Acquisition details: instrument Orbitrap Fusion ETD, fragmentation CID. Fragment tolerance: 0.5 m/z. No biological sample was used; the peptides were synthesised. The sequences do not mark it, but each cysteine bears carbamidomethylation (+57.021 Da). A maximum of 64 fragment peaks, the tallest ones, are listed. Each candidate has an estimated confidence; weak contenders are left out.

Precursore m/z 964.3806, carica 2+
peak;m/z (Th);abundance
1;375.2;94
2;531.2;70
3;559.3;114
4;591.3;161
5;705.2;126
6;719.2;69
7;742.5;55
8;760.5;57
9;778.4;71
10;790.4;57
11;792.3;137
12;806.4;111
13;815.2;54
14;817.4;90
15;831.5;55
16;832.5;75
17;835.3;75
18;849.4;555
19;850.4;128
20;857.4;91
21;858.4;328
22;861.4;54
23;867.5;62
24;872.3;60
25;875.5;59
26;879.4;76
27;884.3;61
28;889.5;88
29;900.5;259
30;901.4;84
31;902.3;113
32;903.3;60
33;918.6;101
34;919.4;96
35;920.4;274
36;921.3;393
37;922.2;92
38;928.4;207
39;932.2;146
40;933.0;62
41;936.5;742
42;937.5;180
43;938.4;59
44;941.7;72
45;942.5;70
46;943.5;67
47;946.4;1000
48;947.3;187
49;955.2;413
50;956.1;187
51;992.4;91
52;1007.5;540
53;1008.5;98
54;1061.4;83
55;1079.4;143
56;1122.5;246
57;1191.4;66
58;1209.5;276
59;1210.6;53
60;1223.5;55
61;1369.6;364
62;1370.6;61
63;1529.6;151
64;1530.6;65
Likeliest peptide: PDWCCSDASGSNSESLR
Estimated confidence: 99%
Mods: only the fixed ones
Error: -0.3 ppm
Intensity explained: 60%
Backbone bonds with an ion: 12 of 16
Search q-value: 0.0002
Precursor neutral mass: 1926.747 Da
Stretches of unproven order: P1-D2, S13-E14, S15-R17
Annotation:
y3	375.2
y5	591.3
y6	705.2
y7	792.3
y8	849.4
y9	936.5
y10	1007.5
y11	1122.5
y12	1209.5
y13	1369.6
y14	1529.6
y15 2+	858.4
b4	559.3
b5	719.2
b6	806.4
b7	921.3
b8	992.4
b9	1079.4
b11	1223.5
y8-H2O	831.5
y8-NH3	832.5
b9-H2O	1061.4
a4	531.2
a6	778.4
p-H2O 2+	955.2
y8 iso1	850.4
b7 iso1	922.2
y9 iso1	937.5
y10 iso1	1008.5
y12 iso1	1210.6
y13 iso1	1370.6
y14 iso1	1530.6